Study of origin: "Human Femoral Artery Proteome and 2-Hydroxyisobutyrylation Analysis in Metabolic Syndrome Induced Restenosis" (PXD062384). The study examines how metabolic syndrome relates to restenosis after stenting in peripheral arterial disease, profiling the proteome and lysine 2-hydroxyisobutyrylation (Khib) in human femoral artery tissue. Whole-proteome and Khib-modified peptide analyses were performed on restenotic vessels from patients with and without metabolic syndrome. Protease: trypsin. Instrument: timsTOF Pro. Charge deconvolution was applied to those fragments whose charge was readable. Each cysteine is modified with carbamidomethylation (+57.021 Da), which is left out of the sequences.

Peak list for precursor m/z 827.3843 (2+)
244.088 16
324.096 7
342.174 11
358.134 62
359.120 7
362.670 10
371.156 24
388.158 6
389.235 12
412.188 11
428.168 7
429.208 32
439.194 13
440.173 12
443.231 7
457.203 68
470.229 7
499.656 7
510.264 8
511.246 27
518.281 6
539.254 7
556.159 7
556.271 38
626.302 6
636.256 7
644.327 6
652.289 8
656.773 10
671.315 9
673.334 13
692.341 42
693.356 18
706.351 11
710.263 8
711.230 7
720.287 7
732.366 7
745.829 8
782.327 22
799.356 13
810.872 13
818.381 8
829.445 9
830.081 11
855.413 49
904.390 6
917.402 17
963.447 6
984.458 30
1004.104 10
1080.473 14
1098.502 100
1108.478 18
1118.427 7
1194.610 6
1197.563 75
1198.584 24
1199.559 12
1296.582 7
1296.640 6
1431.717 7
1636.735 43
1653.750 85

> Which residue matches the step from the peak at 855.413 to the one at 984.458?
A residue mass of 129.043, that of glutamate (E), matches the observed gap of 129.045.

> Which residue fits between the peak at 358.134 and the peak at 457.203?
A residue mass of 99.068, that of valine (V), matches the observed gap of 99.069.

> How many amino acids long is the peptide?
14 amino acid residues.

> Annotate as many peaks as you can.
244.09 → b2
358.13 → b3
389.24 → y3
429.21 → a4
439.19 → b4-H2O
440.17 → b4-NH3
457.20 → b4
518.28 → y4
539.25 → b5-NH3
556.27 → b5
692.34 → y6
782.33 → b7-NH3
799.36 → b7
818.38 → parent-H2O++
855.41 → y7
984.46 → y8
1080.47 → y9-H2O
1098.50 → y9
1197.56 → y10
1296.64 → y11
1653.75 → parent

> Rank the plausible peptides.
#1 NENVVNEYSSELEK (prob. 0.99)

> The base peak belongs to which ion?
The peak at m/z 1098.502 is assigned to y9, which represents the last 9 residues (NEYSSELEK), charge 1+.

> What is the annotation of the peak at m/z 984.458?
Identity of m/z 984.458: y8 - the last 8 residues (EYSSELEK), charge 1+.

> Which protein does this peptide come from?
Fibrinogen beta chain (FGB, P02675), residues 165 to 178.

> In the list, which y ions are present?
y3, y4, y6, y7, y8, y9, y10 and y11.